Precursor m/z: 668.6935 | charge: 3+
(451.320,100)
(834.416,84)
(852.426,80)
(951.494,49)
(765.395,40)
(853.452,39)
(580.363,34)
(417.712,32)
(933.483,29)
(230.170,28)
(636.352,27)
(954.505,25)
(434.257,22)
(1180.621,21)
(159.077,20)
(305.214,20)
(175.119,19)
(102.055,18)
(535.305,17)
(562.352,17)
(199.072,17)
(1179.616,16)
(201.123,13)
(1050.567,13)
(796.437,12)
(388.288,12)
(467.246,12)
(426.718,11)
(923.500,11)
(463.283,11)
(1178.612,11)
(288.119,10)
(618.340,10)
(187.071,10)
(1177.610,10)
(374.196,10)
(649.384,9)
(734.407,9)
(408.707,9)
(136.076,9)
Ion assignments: 451.320: y1, 580.363: y2, 796.437: y4, 853.452: y5, 954.505: y6, 434.257: b1, 535.305: b2, 636.352: b3, 765.395: b4, 852.426: b5, 951.494: b6, 1050.567: b7, 562.352: y2-H2O, 649.384: y3-H2O, 618.340: b3-H2O, 834.416: b5-H2O, 933.483: b6-H2O, 923.500: a6, 159.077: int. TG, 187.071: int. GE, 201.123: int. VT, 288.119: int. TGE, 102.055: Imm-E, 305.214: cleaved tag
Best hit: [TMTpro]-ETTESVVTGESEK[TMTpro] (prob. 99%)
Modifications: a TMTpro tag on the N-terminus and a TMTpro tag on K13 | Precursor error: +1.5 ppm | Intensity explained: 75% | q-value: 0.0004 | Neutral mass: 2003.059 Da | Residues the ladder does not order: E10-S11

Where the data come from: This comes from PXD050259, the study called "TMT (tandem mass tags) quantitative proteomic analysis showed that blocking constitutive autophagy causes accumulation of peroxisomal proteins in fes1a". Taxonomy: Arabidopsis thaliana. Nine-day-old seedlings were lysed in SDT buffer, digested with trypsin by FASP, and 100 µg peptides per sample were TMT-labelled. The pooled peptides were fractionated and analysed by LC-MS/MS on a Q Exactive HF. Protein cleavage by trypsin. Which instrument and fragmentation? Q Exactive HF and HCD.